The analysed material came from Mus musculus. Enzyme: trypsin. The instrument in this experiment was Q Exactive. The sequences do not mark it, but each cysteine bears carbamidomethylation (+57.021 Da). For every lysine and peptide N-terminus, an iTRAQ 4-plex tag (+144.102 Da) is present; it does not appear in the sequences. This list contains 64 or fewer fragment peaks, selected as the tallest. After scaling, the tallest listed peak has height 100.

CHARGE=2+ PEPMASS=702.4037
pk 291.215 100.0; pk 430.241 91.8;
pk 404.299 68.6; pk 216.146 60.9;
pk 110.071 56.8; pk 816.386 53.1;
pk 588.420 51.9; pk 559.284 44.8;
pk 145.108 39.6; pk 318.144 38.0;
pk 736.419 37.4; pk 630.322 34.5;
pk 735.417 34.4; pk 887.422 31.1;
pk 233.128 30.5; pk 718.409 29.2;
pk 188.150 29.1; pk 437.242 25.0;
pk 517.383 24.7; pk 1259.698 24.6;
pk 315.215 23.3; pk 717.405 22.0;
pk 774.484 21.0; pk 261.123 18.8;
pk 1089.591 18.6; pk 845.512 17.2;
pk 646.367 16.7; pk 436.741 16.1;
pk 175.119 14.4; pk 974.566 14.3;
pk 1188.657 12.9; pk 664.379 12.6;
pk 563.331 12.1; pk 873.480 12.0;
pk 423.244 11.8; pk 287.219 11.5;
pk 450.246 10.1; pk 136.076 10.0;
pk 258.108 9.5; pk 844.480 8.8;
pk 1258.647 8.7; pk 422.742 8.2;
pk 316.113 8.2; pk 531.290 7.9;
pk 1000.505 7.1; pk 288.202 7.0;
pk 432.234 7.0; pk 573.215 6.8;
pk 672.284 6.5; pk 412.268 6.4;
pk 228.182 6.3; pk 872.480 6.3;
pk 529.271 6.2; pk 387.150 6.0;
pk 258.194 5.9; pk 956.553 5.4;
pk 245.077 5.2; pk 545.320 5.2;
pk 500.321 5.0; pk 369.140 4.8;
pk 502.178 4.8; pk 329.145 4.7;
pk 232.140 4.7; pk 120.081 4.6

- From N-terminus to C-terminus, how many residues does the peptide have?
  The peptide is 11 residues long.

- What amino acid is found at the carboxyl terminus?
  Lysine (K).

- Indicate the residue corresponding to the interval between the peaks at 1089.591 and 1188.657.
  Taking the difference yields 99.066, in agreement with valine (V), residue mass 99.068.

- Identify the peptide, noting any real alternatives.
  1. AVDEAADALLK (prob. 99%)

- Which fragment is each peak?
  tag ion at 145.108, a1 at 188.150, b1 at 216.146, int. DE at 245.077, int. AAD at 258.108, a2 at 287.219, y1 at 291.215, b2 at 315.215, int. DEA at 316.113, int. AADA at 329.145, int. DEAA at 387.150, y2 at 404.299, b3 at 430.241, y3 at 517.383, a4 at 531.290, b4 at 559.284, y4 at 588.420, b5 at 630.322, y6 at 774.484, b7 at 816.386, b8 at 887.422, y8-H2O at 956.553, y8 at 974.566, b9 at 1000.505, y9 at 1089.591, y10 at 1188.657